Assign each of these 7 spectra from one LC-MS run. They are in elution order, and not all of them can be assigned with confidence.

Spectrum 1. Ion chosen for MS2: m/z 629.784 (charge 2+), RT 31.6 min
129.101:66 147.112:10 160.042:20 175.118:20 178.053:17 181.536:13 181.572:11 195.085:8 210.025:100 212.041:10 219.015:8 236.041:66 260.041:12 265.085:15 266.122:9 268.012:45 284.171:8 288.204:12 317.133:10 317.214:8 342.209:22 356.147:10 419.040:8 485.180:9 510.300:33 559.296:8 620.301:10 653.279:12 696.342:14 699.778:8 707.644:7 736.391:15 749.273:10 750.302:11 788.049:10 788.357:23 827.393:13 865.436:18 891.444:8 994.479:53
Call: KAAAPAPEEEMD (probable)
Protein's organism: Homo sapiens
Stretches of unproven order: K1-A4, P5-A6, P7-E8, M11-D12
Identified fragments:
  265.085 y2
  749.273 y6
  342.209 b4
  510.300 b6
  736.391 b8
  865.436 b9
  994.479 b10

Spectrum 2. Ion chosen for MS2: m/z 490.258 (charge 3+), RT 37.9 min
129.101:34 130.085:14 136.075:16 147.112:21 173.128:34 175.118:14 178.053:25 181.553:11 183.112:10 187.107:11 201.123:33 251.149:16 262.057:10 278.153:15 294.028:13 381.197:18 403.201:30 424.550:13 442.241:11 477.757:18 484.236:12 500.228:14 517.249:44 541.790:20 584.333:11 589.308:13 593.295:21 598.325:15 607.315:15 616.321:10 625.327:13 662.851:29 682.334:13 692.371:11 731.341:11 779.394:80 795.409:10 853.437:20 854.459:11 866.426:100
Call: LHSISSIDVNGGNR (probable)
Stretches of unproven order: L1-H2, S3-S6, G11-N13
Identified fragments:
  175.118 y1
  403.201 y4
  517.249 y5
  616.321 y6
  731.341 y7
  251.149 b2
  625.327 b6
  853.437 b8
  607.315 b6-18

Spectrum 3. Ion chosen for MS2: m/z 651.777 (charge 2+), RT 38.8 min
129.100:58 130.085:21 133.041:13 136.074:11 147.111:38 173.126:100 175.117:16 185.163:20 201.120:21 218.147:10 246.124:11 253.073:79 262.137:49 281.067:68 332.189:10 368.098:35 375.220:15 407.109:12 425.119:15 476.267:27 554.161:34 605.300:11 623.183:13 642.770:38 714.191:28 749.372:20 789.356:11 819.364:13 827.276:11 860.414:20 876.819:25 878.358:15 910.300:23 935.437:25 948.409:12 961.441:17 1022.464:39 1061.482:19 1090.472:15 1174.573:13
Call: C(+39.99)HSGEC(+57.02)ITLDK (likely)
Identified fragments:
  147.111 y1
  262.137 y2
  375.220 y3
  476.267 y4
  749.372 y6
  935.437 y8
  1022.464 y9
  281.067 b2
  368.098 b3
  425.119 b4
  554.161 b5
  714.191 b6
  827.276 b7
  129.100 y1-18
  130.085 y1-17
  860.414 y7-18
  407.109 b4-18
  910.300 b8-18
  253.073 a2
  642.770 precursor-18^2
  133.041 imm C(cam)

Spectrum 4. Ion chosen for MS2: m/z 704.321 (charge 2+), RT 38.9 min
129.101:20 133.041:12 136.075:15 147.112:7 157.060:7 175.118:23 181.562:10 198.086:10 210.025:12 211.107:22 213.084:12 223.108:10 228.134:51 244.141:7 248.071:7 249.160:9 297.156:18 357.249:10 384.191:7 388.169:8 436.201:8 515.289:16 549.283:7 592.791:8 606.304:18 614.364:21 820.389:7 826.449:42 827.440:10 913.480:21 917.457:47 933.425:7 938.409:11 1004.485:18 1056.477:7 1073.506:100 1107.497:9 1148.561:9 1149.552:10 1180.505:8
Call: unknown

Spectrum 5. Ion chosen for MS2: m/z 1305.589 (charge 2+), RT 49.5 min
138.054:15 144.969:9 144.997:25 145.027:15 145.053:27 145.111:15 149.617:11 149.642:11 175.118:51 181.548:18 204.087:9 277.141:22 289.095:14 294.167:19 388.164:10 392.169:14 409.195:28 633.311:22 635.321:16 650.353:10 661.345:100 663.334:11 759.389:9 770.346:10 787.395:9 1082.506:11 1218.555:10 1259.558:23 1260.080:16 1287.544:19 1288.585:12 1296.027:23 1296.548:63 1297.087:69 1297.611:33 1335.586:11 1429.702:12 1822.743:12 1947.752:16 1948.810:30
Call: HRDLAGHC(+57.02)YYALC(+57.02)SQDC(+57.02)QVVR at M+2 (likely) / HRDLAGHC(+57.02)YYALC(+57.02)SQ(+0.98)DC(+57.02)QVVR at M+1 (unlikely)
Protein's organism: Homo sapiens
Identified fragments (first sequence):
  175.118 y1
  661.345 y5
  294.167 b2
  409.195 b3
  787.395 b7
  277.141 b2-17
  392.169 b3-17
  633.311 b6-17
  388.164 internal-C(+57.02)QV

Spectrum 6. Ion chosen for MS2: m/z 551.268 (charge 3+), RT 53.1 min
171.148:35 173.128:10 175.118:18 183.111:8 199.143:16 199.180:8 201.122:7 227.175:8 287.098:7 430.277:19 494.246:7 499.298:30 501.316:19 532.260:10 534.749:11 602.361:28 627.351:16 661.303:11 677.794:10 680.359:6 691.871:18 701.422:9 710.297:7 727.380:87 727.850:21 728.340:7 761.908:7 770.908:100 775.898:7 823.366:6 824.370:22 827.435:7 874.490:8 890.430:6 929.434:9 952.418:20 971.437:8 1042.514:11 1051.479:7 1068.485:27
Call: VVVN(+0.98)GNPFYEYGHR (probable) / VVVNGN(+0.98)PFYEYGHR (unlikely)
Protein's organism: Homo sapiens
Stretches of unproven order: N4-N6, Y11-H13
Identified fragments (first sequence):
  175.118 y1
  532.260 y4
  661.303 y5
  824.370 y6
  971.437 y7
  1068.485 y8
  534.749 y8^2
  677.794 y11^2
  199.143 b2
  171.148 a2
  287.098 internal-N(+0.98)GN

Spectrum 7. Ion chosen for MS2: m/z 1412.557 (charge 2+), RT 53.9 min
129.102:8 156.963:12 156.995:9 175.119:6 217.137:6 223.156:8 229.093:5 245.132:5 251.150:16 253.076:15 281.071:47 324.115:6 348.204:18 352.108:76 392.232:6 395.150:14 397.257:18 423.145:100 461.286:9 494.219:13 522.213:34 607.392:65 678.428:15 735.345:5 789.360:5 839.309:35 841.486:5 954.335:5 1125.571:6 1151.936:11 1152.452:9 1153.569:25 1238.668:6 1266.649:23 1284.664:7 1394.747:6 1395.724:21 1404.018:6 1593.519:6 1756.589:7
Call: C(+39.99)HAAVKPGTYYSNC(+57.02)MFDTC(+57.02)NC(+57.02)ER (possible)
Identified fragments:
  175.119 y1
  839.309 y6
  954.335 y7
  1756.589 y13
  1151.936 y18^2
  281.071 b2
  352.108 b3
  423.145 b4
  522.213 b5
  253.076 a2
  324.115 a3
  395.150 a4
  494.219 a5
  1404.018 precursor-17^2

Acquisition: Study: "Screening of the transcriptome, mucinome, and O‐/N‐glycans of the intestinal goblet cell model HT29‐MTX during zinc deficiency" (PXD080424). Species: Homo sapiens. Enzyme: trypsin. The mass spectrometer used was Orbitrap Eclipse, with HCD as the fragmentation method.